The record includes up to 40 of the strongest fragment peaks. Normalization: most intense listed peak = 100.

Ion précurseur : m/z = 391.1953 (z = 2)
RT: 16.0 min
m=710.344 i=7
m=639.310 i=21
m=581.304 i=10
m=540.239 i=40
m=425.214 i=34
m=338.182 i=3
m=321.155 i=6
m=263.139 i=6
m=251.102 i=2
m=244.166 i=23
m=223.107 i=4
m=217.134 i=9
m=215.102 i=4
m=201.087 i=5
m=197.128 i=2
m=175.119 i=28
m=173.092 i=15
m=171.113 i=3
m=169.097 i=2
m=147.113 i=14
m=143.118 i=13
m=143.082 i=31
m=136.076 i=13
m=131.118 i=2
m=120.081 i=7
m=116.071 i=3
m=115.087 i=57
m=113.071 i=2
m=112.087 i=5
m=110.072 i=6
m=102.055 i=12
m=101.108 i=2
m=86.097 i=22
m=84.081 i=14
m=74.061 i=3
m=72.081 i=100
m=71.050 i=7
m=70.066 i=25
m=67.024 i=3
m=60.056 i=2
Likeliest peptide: AAVDSYR (almost certain, 99%)
Mass error: -0.7 ppm | Explained intensity: 65% | Bond coverage: 6 of 6 | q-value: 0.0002 | Species: Canis lupus | Stretches of unproven order: none
Ions assigned: 175.119 [y1] | 338.182 [y2] | 425.214 [y3] | 540.239 [y4] | 639.310 [y5] | 710.344 [y6] | 143.082 [b2] | 321.155 [y2-17] | 115.087 [a2] | 143.118 [int(AV-28)] | 171.113 [int(AV)] | 215.102 [int(VD)] | 223.107 [int(SY-28)] | 251.102 [int(SY)] | 72.081 [imm(V)] | 112.087 [imm(R-17)] | 136.076 [imm(Y)]

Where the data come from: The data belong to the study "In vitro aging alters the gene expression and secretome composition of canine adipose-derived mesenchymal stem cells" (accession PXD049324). The sample under study is from Canis lupus familiaris. The study asks how in vitro aging (serial passaging) of canine adipose-derived mesenchymal stem cells changes their gene expression and secretome. Conditioned serum-free medium was collected from cells of six donors at passages 3 and 6 and analysed by LC-MS/MS proteomics. Sample conditions: strain: adipose-derived mesenchymal stem cells; material: secretome (conditioned culture medium); health: healthy donor; medium: serum-free DMEM low glucose, 48 h; extract: TCA/deoxycholate protein precipitation, trypsin digest. Digestion protease: trypsin. Acquisition instrument: Q Exactive Plus.